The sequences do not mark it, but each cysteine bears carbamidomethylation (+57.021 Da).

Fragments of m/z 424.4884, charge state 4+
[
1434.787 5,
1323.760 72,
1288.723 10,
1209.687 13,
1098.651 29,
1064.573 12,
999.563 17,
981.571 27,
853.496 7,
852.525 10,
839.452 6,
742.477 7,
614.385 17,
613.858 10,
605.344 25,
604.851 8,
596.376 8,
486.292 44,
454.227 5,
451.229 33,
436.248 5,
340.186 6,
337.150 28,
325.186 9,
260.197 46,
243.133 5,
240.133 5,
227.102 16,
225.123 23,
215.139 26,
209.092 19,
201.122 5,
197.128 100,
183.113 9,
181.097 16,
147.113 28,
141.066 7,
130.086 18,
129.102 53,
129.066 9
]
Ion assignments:
ion	m/z
y1 +K	147.113
y2 +I	260.197
y4 +PE	486.292
y5 +K	614.385
y6 +K	742.477
y9 +VEQ	1098.651
y10^2 +Q	613.858
y11 +P	1323.760
b2 +EL	243.133
y1-H2O	129.102
y1-NH3	130.086
y5-H2O	596.376
y7-H2O	852.525
y8-H2O	981.571
y10-NH3	1209.687
y10-H2O^2	604.851
y10-NH3^2	605.344
y12-H2O	1434.787
b2-H2O	225.123
a2	215.139
EP-H2O internal	209.092
EP internal	227.102
PQV internal	325.186
LEP internal	340.186
EPQV internal	454.227
Match: ELEPQVEQKKPEIK (firm)
PTMs: none
Elemental formula: C75H127N19O25
Calculated monoisotopic mass: 1693.9251 Da
Precursor mass error: -0.3 ppm
Explained intensity: 66%
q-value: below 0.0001
Protein's organism: Sordaria macrospora
Precursor neutral mass: 1693.924 Da

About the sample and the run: Sample from Sordaria macrospora. Digestion protease: trypsin.